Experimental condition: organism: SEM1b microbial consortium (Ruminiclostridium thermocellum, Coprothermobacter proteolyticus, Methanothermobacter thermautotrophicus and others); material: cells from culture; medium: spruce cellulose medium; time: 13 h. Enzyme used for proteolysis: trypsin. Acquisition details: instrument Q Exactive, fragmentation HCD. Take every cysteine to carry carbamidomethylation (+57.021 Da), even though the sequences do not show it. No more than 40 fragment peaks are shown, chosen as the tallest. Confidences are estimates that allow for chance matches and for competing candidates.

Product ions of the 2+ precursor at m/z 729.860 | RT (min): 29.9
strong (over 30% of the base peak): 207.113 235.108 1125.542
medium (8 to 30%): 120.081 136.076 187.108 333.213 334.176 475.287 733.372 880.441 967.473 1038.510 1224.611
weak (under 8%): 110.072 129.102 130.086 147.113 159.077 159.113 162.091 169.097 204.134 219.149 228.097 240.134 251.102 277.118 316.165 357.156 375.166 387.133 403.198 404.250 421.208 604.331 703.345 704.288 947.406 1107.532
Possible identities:
- SFVSASFEEAASVK (prob. 0.99)
Mods: none | Theoretical neutral mass: 1457.7038 Da | Bond coverage: 11 of 13 | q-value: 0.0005 | Species: Methanothermobacter thermautotrophicus | Observed mass: 1457.705 Da | Order not fixed by the main ion series: S1-F2, S12-V13
Identified fragments:
m/z 120.081: imm F
m/z 129.102: y1-18
m/z 130.086: y1-17
m/z 147.113: y1
m/z 159.077: int SA
m/z 159.113: int VS-28
m/z 169.097: int VS-18
m/z 187.108: int VS
m/z 207.113: a2
m/z 235.108: b2
m/z 277.118: int FE
m/z 316.165: b3-18
m/z 333.213: y3
m/z 334.176: b3
m/z 403.198: b4-18
m/z 404.250: y4
m/z 421.208: b4
m/z 475.287: y5
m/z 604.331: y6
m/z 733.372: y7
m/z 880.441: y8
m/z 967.473: y9
m/z 1038.510: y10
m/z 1107.532: y11-18
m/z 1125.542: y11
m/z 1224.611: y12